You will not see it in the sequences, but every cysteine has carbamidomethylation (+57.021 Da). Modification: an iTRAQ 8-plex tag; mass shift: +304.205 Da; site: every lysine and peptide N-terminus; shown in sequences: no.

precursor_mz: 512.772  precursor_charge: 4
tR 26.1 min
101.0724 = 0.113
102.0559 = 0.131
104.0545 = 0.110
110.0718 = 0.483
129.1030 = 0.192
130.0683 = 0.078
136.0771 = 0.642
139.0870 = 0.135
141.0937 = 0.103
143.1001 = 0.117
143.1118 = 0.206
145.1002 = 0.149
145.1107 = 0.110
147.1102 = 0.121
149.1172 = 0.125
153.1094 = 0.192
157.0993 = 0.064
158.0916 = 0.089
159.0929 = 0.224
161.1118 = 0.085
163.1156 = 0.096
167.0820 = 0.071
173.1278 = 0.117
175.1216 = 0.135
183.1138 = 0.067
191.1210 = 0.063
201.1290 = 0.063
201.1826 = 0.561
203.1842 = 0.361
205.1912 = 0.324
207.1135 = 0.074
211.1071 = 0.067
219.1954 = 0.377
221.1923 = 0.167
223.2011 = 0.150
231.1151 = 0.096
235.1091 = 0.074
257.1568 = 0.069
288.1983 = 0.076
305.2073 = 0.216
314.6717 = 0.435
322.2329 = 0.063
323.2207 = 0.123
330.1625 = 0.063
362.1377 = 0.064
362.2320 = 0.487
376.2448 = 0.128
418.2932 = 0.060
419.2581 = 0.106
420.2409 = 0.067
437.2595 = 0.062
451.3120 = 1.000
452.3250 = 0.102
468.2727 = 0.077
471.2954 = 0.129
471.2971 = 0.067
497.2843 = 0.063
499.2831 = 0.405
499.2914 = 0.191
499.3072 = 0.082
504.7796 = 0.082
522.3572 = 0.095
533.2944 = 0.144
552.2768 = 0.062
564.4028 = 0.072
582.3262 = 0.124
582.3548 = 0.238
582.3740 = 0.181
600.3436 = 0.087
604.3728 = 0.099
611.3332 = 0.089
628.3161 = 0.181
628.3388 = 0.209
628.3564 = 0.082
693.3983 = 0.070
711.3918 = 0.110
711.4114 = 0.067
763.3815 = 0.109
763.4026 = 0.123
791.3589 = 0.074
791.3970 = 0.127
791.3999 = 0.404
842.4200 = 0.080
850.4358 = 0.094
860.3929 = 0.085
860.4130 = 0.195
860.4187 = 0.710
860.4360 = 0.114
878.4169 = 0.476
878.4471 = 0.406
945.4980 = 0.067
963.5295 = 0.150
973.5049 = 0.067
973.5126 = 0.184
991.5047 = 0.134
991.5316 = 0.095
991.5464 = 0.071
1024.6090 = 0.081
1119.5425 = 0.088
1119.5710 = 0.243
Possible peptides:
1. GHEYSIQFAEMK - 0.99
Formula: C78[13C]14H142N22[15N]2O26S | Intensity explained: 39% | Organism: Felis catus
Peak annotations: 451.3120 = y1; 860.4187 = b5-H2O; 136.0771 = imm(Y); 362.2320 = b1; 110.0718 = imm(H); 878.4169 = b5; 314.6717 = b3^2; 791.3999 = b4; 1119.5710 = b7; 582.3548 = y2; 628.3388 = b3; 499.2914 = b2; 991.5047 = b6; 102.0559 = imm(E); 763.4026 = a4; 104.0545 = imm(M); 711.3918 = y3; 850.4358 = a5; 600.3436 = a3; 693.3983 = y3-H2O; 973.5049 = b6-H2O; 471.2971 = a2

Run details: The sample comes from Felis catus. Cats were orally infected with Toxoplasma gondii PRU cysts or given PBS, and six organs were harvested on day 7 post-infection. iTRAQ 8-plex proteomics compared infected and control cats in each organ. Sample conditions: time: 7 days post-infection. Digestion protease: trypsin. MS/MS acquired on TripleTOF 5600.